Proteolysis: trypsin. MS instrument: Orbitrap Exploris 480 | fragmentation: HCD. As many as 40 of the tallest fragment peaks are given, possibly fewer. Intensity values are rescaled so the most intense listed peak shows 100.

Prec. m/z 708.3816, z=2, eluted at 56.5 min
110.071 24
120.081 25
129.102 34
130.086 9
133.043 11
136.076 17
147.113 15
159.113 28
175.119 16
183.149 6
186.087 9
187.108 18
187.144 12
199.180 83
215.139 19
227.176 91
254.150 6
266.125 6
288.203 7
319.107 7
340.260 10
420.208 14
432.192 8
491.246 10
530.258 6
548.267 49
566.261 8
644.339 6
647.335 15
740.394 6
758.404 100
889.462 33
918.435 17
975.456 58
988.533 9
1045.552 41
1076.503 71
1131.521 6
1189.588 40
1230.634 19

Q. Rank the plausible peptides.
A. ILLTGC(cam)PIGAGSEK
Conf.: 99%

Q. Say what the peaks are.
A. 129.10 y1-H2O, 130.09 y1-NH3, 133.04 imm(C(cam)), 147.11 y1, 186.09 internal GAG, 187.14 internal LT-CO, 199.18 a2, 215.14 internal LT, 227.18 b2, 319.11 internal TGC(cam), 340.26 b3, 420.21 y4, 432.19 internal LTGC(cam), 491.25 y5, 530.26 y6-H2O, 548.27 y6, 740.39 y8-H2O, 758.40 y8, 918.44 y9, 975.46 y10, 1076.50 y11, 1189.59 y12

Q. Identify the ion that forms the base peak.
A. m/z: 758.404 | Ion: y8 | Description: the last 8 residues (PIGAGSEK), charge 1+

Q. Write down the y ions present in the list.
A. y1, y4, y5, y6, y8, y9, y10, y11 and y12.

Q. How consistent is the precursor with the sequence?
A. With a calculated m/z of 708.3818, the error comes to -0.2 ppm.